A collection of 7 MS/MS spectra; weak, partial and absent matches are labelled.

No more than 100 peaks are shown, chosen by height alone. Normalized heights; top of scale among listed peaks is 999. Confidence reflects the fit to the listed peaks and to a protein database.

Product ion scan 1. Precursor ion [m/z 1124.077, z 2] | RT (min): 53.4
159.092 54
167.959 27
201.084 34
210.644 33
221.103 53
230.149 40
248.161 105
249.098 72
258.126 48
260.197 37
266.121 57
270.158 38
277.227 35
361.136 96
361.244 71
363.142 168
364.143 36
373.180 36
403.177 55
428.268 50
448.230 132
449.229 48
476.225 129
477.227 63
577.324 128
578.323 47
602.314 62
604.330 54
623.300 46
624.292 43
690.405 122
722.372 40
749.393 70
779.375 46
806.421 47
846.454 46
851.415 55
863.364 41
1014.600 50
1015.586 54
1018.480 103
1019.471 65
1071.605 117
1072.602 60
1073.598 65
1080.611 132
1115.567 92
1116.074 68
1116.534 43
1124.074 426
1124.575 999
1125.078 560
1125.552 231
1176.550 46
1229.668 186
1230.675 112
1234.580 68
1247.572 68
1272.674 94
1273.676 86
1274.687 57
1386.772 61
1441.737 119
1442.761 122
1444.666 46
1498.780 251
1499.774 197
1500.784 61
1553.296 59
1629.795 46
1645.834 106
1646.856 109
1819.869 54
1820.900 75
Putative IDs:
- KIWC(+71.04)FGPDGTGPNILTDITK, probability 0.90
Mods: propionamide on C4; Formula: C102H159N25O30S; Source protein: Elongation factor 2 (EEF2, P13639); Protein positions: 648-667; Measured neutral mass: 2246.139 Da
Assigned peaks: {"159.092": "Imm-W", "230.149": "y2-H2O+", "248.161": "y2+", "361.244": "y3+", "428.268": "b3+", "577.324": "y5+", "578.323": "y5+ isotope", "602.314": "b4+", "690.405": "y6+", "749.393": "b5+", "779.375": "b14++", "1014.600": "y9+", "1018.480": "b8+", "1071.605": "y10+", "1072.602": "y10+ isotope", "1073.598": "y10+ 2nd isotope", "1115.567": "precursor-NH3++", "1116.074": "precursor-NH3++ isotope", "1124.074": "precursor++", "1124.575": "precursor++ isotope", "1125.078": "precursor++ 2nd isotope", "1176.550": "b10+", "1229.668": "y12+", "1230.675": "y12+ isotope", "1441.737": "y14+", "1444.666": "b13+", "1498.780": "y15+", "1499.774": "y15+ isotope", "1500.784": "y15+ 2nd isotope", "1645.834": "y16+", "1819.869": "y17+"}

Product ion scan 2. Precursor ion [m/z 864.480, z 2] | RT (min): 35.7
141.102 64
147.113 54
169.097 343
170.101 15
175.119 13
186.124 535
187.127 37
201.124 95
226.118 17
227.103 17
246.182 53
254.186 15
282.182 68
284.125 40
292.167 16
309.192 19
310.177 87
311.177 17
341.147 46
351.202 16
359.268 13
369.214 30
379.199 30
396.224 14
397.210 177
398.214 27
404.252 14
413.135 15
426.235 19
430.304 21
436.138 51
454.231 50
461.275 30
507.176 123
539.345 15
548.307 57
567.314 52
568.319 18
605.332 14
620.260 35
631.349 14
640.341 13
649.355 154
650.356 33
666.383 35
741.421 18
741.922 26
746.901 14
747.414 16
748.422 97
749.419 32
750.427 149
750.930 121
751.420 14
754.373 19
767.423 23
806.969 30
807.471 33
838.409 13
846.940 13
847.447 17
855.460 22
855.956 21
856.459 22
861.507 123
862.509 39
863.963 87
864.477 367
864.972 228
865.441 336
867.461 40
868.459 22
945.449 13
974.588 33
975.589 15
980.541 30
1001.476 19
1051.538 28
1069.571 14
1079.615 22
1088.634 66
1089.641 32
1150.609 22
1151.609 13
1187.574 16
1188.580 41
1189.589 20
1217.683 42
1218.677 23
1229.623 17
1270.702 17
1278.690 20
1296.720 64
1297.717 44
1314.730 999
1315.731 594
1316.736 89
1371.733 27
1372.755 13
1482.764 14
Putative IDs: unassigned
Measured neutral mass: 1726.945 Da

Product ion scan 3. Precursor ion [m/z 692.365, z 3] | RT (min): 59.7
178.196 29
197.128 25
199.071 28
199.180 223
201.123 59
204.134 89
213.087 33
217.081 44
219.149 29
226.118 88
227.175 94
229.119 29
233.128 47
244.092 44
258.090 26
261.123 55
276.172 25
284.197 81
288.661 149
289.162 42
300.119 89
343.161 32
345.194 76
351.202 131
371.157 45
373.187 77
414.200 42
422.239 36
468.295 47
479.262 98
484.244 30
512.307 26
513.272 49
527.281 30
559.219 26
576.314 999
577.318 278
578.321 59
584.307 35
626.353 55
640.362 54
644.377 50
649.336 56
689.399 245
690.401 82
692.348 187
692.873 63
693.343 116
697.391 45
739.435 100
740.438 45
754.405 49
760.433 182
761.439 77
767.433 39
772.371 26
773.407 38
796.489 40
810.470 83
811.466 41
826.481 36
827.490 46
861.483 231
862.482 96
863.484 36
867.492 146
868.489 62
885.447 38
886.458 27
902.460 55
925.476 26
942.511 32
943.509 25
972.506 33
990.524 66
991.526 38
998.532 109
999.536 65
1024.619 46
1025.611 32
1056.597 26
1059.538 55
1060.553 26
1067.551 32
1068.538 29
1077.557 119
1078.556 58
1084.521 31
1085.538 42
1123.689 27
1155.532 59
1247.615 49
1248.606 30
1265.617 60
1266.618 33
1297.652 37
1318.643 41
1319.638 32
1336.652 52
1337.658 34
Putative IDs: no confident match
Measured neutral mass: 2074.073 Da

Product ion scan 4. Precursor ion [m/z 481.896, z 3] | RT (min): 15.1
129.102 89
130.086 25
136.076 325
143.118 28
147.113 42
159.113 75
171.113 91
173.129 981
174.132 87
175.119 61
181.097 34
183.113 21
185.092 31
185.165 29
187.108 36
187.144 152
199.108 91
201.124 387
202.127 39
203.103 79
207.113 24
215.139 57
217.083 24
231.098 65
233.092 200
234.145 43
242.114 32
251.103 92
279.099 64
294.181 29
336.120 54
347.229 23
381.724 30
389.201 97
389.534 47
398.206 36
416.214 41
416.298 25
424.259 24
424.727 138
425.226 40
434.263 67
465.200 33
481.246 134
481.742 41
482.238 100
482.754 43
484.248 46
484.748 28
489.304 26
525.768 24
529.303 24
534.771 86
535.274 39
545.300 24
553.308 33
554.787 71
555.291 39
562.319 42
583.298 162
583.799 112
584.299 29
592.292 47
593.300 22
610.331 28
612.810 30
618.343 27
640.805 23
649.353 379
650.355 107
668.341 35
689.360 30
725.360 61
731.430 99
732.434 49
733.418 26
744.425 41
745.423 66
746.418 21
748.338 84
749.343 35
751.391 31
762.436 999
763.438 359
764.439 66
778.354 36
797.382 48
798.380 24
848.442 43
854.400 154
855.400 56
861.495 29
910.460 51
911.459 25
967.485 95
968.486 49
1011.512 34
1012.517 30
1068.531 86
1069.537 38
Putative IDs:
- YDPTIED(+57.02)SYRK, probability 0.40
- YDPTIE(+57.02)DSYRK, probability 0.05
Measured neutral mass: 1442.666 Da
Assigned peaks for the leading candidate: {"129.102": "y1-H2O+", "130.086": "y1-NH3+", "136.076": "Imm-Y", "147.113": "y1+", "251.103": "a2+", "279.099": "b2+", "389.201": "y9+++", "389.534": "y9+++ isotope", "484.248": "y7++", "484.748": "y7++ isotope", "525.768": "y8-H2O++", "534.771": "y8++", "535.274": "y8++ isotope", "553.308": "y4+", "583.298": "y9++", "583.799": "y9++ isotope", "584.299": "y9++ 2nd isotope", "640.805": "y10++", "725.360": "y5+", "854.400": "y6+", "855.400": "y6+ isotope", "967.485": "y7+", "968.486": "y7+ isotope", "1068.531": "y8+", "1069.537": "y8+ isotope"}

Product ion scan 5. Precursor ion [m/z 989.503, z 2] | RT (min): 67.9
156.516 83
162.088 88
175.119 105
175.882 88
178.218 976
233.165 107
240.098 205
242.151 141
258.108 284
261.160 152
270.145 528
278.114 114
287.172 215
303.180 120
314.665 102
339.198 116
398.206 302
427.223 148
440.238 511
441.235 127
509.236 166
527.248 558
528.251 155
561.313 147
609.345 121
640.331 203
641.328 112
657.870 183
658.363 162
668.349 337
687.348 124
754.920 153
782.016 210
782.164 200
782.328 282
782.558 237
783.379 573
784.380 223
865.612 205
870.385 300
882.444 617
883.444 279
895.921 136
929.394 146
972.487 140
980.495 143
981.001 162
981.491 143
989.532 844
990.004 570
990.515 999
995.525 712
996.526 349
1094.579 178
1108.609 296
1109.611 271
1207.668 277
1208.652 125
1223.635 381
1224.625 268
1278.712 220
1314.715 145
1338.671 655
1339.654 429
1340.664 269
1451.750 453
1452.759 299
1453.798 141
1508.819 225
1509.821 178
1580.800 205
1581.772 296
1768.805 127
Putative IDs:
- (+27.99)-LQQELDDLLVDLDHQR, probability 0.85
Mods: formylation on the N-terminus; Formula: C84H136N24O31; Source protein: Myosin-9 (MYH9, P35579); Protein positions: 1418-1433; Measured neutral mass: 1976.991 Da
Assigned peaks: {"175.119": "y1+", "240.098": "int QE-H2O", "242.151": "a2+", "258.108": "int QE", "270.145": "b2+", "303.180": "y2+", "398.206": "b3+", "440.238": "y3+", "509.236": "b4-H2O+", "527.248": "b4+", "528.251": "b4+ isotope", "640.331": "b5+", "668.349": "y5+", "783.379": "y6+", "784.380": "y6+ isotope", "870.385": "b7+", "882.444": "y7+", "883.444": "y7+ isotope", "980.495": "precursor-H2O++", "981.001": "precursor-H2O++ isotope", "995.525": "y8+", "996.526": "y8+ isotope", "1108.609": "y9+", "1109.611": "y9+ isotope", "1223.635": "y10+", "1338.671": "y11+", "1451.750": "y12+", "1452.759": "y12+ isotope", "1580.800": "y13+"}

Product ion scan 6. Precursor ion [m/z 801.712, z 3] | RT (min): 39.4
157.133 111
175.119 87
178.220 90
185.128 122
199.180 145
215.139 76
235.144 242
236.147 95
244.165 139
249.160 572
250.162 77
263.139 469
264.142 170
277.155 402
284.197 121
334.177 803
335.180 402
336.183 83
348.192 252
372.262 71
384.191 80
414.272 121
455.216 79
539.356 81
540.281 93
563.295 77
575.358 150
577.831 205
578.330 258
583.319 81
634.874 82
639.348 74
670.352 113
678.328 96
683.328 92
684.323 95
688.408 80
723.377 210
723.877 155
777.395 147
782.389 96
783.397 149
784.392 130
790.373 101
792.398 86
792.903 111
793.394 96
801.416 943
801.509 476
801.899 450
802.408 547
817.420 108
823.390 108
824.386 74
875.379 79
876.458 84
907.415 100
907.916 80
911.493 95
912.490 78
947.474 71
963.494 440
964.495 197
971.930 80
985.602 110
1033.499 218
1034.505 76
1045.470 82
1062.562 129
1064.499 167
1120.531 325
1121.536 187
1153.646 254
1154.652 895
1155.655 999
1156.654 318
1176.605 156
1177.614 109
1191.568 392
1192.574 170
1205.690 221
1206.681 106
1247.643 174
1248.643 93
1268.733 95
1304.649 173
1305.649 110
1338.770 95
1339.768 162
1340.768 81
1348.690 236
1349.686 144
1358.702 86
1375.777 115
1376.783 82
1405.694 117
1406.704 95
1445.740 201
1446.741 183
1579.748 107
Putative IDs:
- YLALESM(+15.99)C(+71.04)TLASSEFSHEAVK, probability 0.90
Mods: oxidation on M7 and propionamide on C8; Formula: C104H163N25O36S2; Measured neutral mass: 2402.114 Da
Assigned peaks: {"249.160": "a2+", "250.162": "a2+ isotope", "277.155": "b2+", "348.192": "b3+", "583.319": "y5+", "670.352": "y6+", "790.373": "y14++", "817.420": "y7+", "907.415": "y16++", "907.916": "y16++ isotope", "971.930": "y17++", "1033.499": "y9+", "1034.505": "y9+ isotope", "1120.531": "y10+", "1121.536": "y10+ isotope", "1191.568": "y11+", "1192.574": "y11+ isotope", "1304.649": "y12+", "1305.649": "y12+ isotope", "1405.694": "y13+", "1406.704": "y13+ isotope", "1579.748": "y14+"}

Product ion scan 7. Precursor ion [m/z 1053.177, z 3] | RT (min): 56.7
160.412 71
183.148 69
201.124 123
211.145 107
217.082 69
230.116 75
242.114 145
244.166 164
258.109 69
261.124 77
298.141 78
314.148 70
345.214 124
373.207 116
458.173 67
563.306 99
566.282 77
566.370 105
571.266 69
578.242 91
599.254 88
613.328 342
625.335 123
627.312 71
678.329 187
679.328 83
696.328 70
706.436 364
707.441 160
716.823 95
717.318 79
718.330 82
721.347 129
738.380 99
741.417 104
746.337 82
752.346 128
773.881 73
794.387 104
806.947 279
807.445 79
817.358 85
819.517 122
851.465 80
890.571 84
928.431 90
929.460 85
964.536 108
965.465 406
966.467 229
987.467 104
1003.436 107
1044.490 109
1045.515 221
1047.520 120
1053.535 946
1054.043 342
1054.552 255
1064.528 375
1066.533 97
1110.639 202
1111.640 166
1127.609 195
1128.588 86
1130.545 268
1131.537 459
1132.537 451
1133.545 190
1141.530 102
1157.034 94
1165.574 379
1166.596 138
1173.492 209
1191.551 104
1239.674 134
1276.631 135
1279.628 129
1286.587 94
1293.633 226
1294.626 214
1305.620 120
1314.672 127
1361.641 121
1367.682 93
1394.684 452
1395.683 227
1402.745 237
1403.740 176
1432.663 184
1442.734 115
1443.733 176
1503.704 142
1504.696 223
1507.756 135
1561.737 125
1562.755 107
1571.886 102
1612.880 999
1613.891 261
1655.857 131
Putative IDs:
- GQFHEFQESTIGAAFLTQTVC(+71.04)LDDTTVK, probability 0.40
Measured neutral mass: 3156.509 Da
Assigned peaks: {"563.306": "y5+", "571.266": "a5+", "599.254": "b5+", "678.329": "y6+", "679.328": "y6+ isotope", "716.823": "b13++", "718.330": "a6+", "746.337": "b6+", "752.346": "b14++", "817.358": "b15-NH3++", "965.465": "y8+", "966.467": "y8+ isotope", "1003.436": "b8+", "1047.520": "b19++", "1064.528": "y9+", "1165.574": "y10+", "1173.492": "b10-H2O+", "1276.631": "y11-NH3+", "1286.587": "b11-H2O+", "1293.633": "y11+", "1294.626": "y11+ isotope", "1394.684": "y12+", "1395.683": "y12+ isotope", "1432.663": "b13+", "1503.704": "b14+", "1504.696": "b14+ isotope", "1507.756": "y13+"}

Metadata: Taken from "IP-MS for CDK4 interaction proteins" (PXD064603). The sample was taken from Homo sapiens. Sample details: strain: HEK-293T; material: cells; genotype: Flag-CDK4 overexpression; treatment: anti-Flag immunoprecipitation; time: 48 h after transfection; extract: Flag M2-agarose pull-down, SDS-PAGE. Enzyme used for proteolysis: trypsin. Fragmentation: HCD; instrument: Orbitrap Fusion Lumos.